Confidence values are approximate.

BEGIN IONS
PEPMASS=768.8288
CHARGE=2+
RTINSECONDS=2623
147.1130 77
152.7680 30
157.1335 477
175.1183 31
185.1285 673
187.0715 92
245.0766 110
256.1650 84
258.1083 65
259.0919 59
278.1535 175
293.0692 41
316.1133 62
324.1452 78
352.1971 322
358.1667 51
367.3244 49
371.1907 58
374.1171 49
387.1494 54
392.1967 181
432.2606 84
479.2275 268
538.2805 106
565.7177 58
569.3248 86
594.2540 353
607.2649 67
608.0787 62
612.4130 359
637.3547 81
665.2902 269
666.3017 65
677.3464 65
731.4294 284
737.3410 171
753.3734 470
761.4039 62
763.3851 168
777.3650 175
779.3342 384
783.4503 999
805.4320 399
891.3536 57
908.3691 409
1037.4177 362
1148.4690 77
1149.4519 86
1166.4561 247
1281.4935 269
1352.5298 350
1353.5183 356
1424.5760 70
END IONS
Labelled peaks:
y(1) 147.1130
a(2) 157.1335
b(2) 185.1285
int. AD 187.0715
int. DE 245.0766
b(3) 256.1650
int. AAD 258.1083
int. EE 259.0919
y(2) 278.1535
int. ADE 316.1133
b(4) 371.1907
int. DEE 374.1171
int. AADE 387.1494
y(3) 392.1967
y(4) 479.2275
y(5) 594.2540
y(6) 665.2902
y(7) 779.3342
y(8)-NH3 891.3536
y(8) 908.3691
y(9) 1037.4177
y(10) 1166.4561
y(11) 1281.4935
y(12) 1352.5298
Leading candidate: LAADEEENADSNMK (firm)
PTMs: none | Monoisotopic mass: 1535.6410 Da | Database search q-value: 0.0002 | From protein: Transferrin receptor protein 1 (Tfrc, Q99376) | Protein's organism: Rattus norvegicus | Order taken from the database: L1-A2

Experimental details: Sample from Rattus norvegicus. Sample conditions: material: beta cell line (insulinoma cells); extract: anti-FLAG co-immunoprecipitate, on-bead tryptic digest. Peptides were generated by digestion with trypsin. Acquisition: HCD on Q Exactive.